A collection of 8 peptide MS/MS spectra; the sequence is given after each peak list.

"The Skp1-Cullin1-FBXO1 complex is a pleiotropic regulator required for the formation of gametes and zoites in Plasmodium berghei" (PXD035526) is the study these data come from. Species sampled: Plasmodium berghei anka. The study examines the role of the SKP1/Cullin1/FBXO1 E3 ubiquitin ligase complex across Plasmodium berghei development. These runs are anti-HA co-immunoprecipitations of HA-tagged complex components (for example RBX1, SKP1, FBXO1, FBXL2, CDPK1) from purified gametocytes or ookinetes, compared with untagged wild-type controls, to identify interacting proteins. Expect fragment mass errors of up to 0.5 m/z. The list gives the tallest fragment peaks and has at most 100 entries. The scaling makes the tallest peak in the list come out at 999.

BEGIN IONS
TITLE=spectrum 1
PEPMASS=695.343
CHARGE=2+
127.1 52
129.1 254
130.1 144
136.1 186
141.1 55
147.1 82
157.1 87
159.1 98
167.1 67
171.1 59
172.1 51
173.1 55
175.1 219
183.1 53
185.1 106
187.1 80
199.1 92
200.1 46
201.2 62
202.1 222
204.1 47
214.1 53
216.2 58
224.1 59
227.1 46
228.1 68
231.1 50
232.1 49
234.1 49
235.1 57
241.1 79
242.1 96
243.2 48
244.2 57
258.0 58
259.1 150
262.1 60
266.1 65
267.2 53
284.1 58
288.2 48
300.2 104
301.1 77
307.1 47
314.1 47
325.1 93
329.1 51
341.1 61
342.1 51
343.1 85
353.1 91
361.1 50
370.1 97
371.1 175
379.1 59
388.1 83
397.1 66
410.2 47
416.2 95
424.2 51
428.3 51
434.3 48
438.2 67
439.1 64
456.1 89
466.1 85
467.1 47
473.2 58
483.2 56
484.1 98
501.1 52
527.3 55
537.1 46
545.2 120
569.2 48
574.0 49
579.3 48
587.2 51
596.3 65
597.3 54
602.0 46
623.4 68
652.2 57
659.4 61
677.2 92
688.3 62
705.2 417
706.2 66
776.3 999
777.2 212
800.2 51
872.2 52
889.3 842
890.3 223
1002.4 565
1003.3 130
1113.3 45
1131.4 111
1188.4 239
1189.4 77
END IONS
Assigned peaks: y(1) +R at 175.1; y(2) +I at 288.2; y(3) +Q at 416.2; y(4) +E at 545.2; y(5) +C[+57.0215] at 705.2; y(6) +A at 776.3; y(7) +L at 889.3; y(8) +L at 1002.4; y(9) +E at 1131.4; y(10) +G at 1188.4; b(2) +SN at 202.1; b(3) +G at 259.1; b(4) +E at 388.1; b(5) +L at 501.1; y(4)-H2O at 527.3; y(5)-NH3 at 688.3; b(3)-NH3 at 242.1; b(4)-H2O at 370.1; b(4)-NH3 at 371.1; b(5)-H2O at 483.2; b(5)-NH3 at 484.1; b(6)-H2O at 596.3; a(5) at 473.2; y(5) isotope at 706.2; y(6) isotope at 777.2; y(7) isotope at 890.3; y(8) isotope at 1003.3; y(10) isotope at 1189.4
Peptide candidates:
  SNGELLAC[+57.0215]EQIR 99%

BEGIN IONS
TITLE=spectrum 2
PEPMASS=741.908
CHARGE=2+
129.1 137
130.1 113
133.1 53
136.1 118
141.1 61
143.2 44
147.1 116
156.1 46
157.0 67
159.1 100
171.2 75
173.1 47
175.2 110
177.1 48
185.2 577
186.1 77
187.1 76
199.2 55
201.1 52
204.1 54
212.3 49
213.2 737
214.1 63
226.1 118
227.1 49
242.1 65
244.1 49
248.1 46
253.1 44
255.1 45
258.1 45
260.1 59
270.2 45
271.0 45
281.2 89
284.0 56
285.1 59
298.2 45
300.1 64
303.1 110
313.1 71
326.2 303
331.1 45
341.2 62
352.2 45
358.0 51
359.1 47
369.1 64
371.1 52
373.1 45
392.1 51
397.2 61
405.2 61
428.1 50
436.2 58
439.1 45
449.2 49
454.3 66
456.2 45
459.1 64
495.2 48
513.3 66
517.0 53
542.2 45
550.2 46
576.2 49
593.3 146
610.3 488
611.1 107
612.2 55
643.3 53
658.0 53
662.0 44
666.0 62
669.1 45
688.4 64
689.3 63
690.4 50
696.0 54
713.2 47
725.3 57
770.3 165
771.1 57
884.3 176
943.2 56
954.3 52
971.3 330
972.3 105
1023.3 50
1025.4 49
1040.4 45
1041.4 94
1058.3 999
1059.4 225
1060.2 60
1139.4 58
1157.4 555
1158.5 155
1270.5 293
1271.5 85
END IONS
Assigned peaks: y(1) +R at 175.2; y(2) +Q at 303.1; y(4) +PI at 513.3; y(5) +P at 610.3; y(6) +C[+57.0215] at 770.3; y(7) +N at 884.3; y(8) +S at 971.3; y(9) +S at 1058.3; y(10) +V at 1157.4; y(11) +I at 1270.5; b(2) +LV at 213.2; b(3) +I at 326.2; b(7) at 713.2; y(1)-H2O at 157.0; y(2)-H2O at 285.1; y(5)-NH3 at 593.3; y(8)-NH3 at 954.3; y(9)-H2O at 1040.4; y(9)-NH3 at 1041.4; y(10)-H2O at 1139.4; a(2) at 185.2; a(3) at 298.2; a(4) at 397.2; y(5) isotope at 611.1; y(6) isotope at 771.1; y(8) isotope at 972.3; y(9) isotope at 1059.4; y(10) isotope at 1158.5; y(11) isotope at 1271.5
Peptide candidates:
  LVIVSSNC[+57.0215]PPIQR 99%

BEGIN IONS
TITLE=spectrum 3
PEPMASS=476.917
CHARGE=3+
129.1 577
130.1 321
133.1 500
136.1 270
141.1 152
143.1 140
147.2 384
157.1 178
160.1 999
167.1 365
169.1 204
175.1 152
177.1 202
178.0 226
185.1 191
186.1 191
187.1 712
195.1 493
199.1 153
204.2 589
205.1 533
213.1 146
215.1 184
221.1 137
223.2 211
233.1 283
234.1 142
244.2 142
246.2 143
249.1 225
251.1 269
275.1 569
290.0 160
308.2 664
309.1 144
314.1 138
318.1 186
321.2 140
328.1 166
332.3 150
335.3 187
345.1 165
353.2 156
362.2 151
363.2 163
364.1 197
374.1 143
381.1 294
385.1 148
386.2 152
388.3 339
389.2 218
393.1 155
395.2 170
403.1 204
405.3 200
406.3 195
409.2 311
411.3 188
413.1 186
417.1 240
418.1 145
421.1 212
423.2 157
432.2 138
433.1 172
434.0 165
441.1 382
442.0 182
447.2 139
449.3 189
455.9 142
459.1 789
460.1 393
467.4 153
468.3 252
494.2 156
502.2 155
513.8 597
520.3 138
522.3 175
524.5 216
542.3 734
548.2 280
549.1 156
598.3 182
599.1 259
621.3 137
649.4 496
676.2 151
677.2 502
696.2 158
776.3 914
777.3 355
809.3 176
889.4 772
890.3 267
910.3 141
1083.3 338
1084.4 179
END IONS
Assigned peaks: y(1) +K at 147.2; y(2) +G at 204.2; y(3) +A at 275.1; y(4) +L at 388.3; y(5) +C[+57.0215] at 548.2; y(6) +E at 677.2; y(7) +V at 776.3; y(8) +L at 889.4; y(9)++ +H at 513.8; y(10) +G at 1083.3; y(10)++ at 542.3; y(11)++ +I at 599.1; y(12)++ +T at 649.4; b(2) +MT at 233.1; b(4) +IG at 403.1; b(8)++ at 441.1; y(1)-H2O at 129.1; b(3)-H2O at 328.1; b(4)-H2O at 385.1; a(3) or b(6)-H2O++ at 318.1; y(7) isotope at 777.3; y(8) isotope at 890.3; y(10) isotope at 1084.4
Peptide candidates:
  MTIGHLVEC[+57.0215]LAGK 99%

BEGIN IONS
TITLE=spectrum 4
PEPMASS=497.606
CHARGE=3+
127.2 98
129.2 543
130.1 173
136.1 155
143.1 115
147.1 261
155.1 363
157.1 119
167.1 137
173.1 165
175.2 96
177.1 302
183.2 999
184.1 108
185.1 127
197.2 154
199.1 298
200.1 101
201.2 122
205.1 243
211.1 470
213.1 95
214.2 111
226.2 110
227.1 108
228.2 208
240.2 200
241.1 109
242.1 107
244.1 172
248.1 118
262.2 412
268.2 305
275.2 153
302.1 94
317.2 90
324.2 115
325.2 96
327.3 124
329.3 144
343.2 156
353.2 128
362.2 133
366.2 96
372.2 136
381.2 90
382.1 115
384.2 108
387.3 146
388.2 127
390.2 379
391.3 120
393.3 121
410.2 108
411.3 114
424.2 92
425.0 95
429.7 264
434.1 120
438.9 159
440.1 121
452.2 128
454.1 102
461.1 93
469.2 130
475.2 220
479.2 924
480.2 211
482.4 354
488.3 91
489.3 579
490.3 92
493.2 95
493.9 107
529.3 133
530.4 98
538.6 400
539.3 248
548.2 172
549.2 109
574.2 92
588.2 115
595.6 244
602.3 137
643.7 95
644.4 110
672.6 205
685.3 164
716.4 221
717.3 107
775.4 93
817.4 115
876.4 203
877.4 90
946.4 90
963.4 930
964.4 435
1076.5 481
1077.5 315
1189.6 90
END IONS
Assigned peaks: y(1) +K at 147.1; y(2) +D at 262.2; y(3) +K at 390.2; y(4) +V at 489.3; y(5) +I at 602.3; y(6) +N at 716.4; y(7) +C[+57.0215] at 876.4; y(7)++ at 438.9; y(8) +S at 963.4; y(8)++ at 482.4; y(9) +I at 1076.5; y(9)++ at 538.6; y(10) +I at 1189.6; y(10)++ at 595.6; y(12)++ +GP at 672.6; b(2) +FG at 205.1; b(3) +P at 302.1; b(7) at 775.4; y(1)-H2O at 129.2; y(2)-H2O at 244.1; a(2) at 177.1; y(3) isotope at 391.3; y(4) isotope at 490.3; y(6) isotope at 717.3; y(7) isotope at 877.4; y(8) isotope at 964.4; y(9) isotope at 1077.5
Peptide candidates:
  FGPIISC[+57.0215]NIVKDK 99%

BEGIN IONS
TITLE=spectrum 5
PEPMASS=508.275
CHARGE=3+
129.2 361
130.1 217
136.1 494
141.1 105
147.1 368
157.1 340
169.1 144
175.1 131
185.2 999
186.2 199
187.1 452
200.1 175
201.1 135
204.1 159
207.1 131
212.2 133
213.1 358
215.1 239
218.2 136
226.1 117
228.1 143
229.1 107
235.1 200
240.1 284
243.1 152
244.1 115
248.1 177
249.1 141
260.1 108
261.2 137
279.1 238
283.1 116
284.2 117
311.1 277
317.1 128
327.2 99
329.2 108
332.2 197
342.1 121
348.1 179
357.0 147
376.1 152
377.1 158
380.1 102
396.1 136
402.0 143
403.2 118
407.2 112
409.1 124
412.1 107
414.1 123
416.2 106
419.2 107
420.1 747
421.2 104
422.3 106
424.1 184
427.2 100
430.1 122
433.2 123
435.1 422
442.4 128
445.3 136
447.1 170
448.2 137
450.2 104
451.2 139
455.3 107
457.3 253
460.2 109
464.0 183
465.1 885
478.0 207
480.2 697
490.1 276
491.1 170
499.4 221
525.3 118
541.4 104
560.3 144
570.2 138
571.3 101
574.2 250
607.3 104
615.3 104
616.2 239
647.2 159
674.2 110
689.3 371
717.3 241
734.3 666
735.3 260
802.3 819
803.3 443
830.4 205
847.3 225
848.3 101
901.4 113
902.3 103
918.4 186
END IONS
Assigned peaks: y(1) +K at 147.1; y(3) +GK at 332.2; y(4) +N[+0.9840] at 447.1; y(5) +L at 560.3; y(6) +S at 647.2; y(7) +S at 734.3; y(8) +I at 847.3; y(10)++ +YA at 541.4; b(3) +EQA at 329.2; b(13)++ at 689.3; b(3)-H2O at 311.1; imm(Y) at 136.1; y(7) isotope at 735.3; y(8) isotope at 848.3
Peptide candidates:
  EQALYAISSLN[+0.9840]GKK 98%

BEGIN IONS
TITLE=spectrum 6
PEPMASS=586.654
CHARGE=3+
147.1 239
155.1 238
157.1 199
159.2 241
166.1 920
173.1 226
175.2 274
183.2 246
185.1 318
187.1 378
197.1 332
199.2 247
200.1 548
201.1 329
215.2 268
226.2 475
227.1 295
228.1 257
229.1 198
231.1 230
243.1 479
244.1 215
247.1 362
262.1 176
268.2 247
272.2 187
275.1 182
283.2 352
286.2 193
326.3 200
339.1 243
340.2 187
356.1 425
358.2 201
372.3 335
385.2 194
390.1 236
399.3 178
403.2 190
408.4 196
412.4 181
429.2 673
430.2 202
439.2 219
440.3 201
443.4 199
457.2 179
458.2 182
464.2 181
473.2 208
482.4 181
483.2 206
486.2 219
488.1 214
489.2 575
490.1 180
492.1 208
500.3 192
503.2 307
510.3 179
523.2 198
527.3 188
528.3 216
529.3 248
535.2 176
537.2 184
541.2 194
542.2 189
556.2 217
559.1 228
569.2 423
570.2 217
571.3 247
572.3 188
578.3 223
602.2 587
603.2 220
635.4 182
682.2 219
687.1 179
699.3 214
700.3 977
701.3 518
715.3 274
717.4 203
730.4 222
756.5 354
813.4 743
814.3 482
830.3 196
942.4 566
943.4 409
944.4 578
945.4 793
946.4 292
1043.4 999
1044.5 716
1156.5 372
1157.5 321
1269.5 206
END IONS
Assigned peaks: y(1) +K at 147.1; y(2) +K at 275.1; y(3) +P at 372.3; y(4) +G at 429.2; y(4)++ at 215.2; y(5) +V at 528.3; y(7) +DG at 700.3; y(8) +I at 813.4; y(9) +E at 942.4; y(10) +T at 1043.4; y(11) +L at 1156.5; y(12)++ +L at 635.4; y(13)++ +Q at 699.3; y(14)++ +N at 756.5; b(2) +VM[+15.9949] at 247.1; b(4) +NQ at 489.2; b(5) +L at 602.2; b(6) +L at 715.3; b(8) +TE at 945.4; b(8)++ at 473.2; b(8)-H2O++ at 464.2; y(4) isotope at 430.2; b(4) isotope at 490.1; b(5) isotope at 603.2; y(7) isotope at 701.3; y(8) isotope at 814.3; y(9) isotope at 943.4; b(8) isotope at 946.4; y(10) isotope at 1044.5; y(11) isotope at 1157.5
Peptide candidates:
  VM[+15.9949]NQLLTEIDGVGPKK 99%

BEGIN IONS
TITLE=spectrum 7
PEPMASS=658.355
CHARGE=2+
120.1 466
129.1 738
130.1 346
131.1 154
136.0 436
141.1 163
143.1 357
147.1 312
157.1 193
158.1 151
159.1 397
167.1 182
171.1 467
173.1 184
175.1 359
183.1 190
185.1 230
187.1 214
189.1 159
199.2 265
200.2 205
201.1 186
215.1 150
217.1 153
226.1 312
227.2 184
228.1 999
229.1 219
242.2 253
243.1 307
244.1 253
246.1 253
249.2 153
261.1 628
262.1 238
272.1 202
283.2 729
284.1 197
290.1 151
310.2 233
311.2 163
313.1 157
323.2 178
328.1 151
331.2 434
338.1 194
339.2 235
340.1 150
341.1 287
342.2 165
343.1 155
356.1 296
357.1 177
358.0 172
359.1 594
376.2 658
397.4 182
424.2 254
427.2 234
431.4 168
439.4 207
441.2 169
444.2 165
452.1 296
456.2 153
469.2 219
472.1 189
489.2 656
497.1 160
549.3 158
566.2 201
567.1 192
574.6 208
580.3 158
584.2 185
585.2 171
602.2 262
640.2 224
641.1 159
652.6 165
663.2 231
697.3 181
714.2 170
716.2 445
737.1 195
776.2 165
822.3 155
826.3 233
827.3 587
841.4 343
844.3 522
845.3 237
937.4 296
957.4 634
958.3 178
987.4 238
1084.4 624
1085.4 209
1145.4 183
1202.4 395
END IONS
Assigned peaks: y(1) +K at 147.1; y(2) +N at 261.1; y(3) +N[+0.9840] at 376.2; y(4) +I at 489.2; y(6) +NI at 716.2; y(7) +Q at 844.3; y(8) +I at 957.4; y(10) +GM at 1145.4; y(11) +G at 1202.4; b(2) +LG at 171.1; b(3) +G at 228.1; b(4) +M at 359.1; b(8) at 827.3; y(1)-H2O at 129.1; y(2)-H2O at 243.1; b(4)-H2O at 341.1; b(7)-NH3 at 697.3; a(2) at 143.1; a(4) at 331.2; a(5) at 444.2; y(5) or y(11)++ at 602.2; y(7) isotope at 845.3; y(8) isotope at 958.3
Peptide candidates:
  LGGMIQNIIN[+0.9840]NK 95%

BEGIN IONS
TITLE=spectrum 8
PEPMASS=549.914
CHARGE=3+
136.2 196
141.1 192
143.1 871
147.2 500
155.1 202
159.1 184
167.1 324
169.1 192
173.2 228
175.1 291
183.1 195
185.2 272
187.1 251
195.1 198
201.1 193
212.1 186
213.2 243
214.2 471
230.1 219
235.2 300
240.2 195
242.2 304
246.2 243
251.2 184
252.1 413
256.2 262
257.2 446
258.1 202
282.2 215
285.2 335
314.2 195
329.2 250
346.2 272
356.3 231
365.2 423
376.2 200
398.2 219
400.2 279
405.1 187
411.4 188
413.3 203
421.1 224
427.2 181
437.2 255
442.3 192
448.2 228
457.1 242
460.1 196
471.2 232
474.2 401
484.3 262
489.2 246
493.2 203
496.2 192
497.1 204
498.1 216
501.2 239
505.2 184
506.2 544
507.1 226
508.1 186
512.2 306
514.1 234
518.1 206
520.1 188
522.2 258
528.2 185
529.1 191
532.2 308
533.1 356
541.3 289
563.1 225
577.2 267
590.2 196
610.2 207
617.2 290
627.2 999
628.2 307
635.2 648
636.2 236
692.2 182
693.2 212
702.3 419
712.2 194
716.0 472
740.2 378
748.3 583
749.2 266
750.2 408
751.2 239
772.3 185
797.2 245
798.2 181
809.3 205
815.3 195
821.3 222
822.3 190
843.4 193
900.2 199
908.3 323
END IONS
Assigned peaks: y(1) +K at 147.2; y(3) +QA at 346.2; y(4) +C[+57.0215] at 506.2; y(5) +E at 635.2; y(6) +I at 748.3; y(7) +C[+57.0215] at 908.3; b(2) +NH at 252.1; b(3) +I at 365.2; b(4) +M[+15.9949] at 512.2; b(5) +D at 627.2; b(6) +L at 740.2; b(7) +C[+57.0215] at 900.2; b(11)++ at 716.0; y(4) isotope at 507.1; b(5) isotope at 628.2; y(5) isotope at 636.2; y(6) isotope at 749.2
Peptide candidates:
  NHIM[+15.9949]DLC[+57.0215]IEC[+57.0215]QAK 99%